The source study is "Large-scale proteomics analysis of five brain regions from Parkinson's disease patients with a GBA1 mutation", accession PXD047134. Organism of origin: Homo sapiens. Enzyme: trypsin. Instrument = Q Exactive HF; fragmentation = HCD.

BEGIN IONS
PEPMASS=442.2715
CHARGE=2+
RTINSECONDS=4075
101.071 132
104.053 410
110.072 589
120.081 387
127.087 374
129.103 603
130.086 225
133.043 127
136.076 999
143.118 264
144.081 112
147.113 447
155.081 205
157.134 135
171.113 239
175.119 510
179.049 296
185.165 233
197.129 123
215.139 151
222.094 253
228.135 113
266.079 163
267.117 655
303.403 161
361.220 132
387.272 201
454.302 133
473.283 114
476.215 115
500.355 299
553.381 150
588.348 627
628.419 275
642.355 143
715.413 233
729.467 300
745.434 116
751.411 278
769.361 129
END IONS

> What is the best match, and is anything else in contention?
1. GPTQILVR: 0.99

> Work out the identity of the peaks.
m/z 175.119: y1
m/z 127.087: a2
m/z 729.467: y6
m/z 500.355: y4
m/z 628.419: y5
m/z 155.081: b2
m/z 387.272: y3
m/z 454.302: QILV internal
m/z 101.071: immonium Q
m/z 228.135: a3

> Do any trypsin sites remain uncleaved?
No site was missed.

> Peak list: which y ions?
y1, y3, y4, y5 and y6.